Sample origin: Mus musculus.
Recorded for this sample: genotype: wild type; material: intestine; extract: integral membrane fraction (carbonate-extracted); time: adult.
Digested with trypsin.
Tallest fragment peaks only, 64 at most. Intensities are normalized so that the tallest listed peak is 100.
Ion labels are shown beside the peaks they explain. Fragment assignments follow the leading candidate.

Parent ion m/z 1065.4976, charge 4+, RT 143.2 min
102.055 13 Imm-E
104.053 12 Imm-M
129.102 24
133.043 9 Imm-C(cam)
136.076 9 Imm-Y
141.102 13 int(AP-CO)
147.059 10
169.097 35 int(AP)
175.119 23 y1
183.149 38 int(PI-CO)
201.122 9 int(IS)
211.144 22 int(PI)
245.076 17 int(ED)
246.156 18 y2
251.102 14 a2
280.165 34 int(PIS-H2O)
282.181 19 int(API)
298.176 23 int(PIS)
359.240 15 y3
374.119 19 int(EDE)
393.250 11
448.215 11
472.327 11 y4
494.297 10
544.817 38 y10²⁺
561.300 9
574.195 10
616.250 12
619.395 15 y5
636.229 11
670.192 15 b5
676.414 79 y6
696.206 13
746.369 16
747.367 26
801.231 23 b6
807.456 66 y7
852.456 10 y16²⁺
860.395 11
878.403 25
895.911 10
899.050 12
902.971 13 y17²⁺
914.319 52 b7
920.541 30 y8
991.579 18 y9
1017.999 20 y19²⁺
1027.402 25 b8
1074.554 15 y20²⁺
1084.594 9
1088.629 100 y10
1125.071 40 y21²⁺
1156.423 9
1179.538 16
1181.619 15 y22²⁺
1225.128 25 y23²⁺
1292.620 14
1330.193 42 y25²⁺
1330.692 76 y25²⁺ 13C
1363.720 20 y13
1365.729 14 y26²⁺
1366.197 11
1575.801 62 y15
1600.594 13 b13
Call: DYC(+57.02)GC(+71.04)MIIEDEEAPISITLDDTKPDGSMPAIMGFILAR
Confidence in the match: 0.70
Next best: something else, 0.30
Observed mass: 4257.961 Da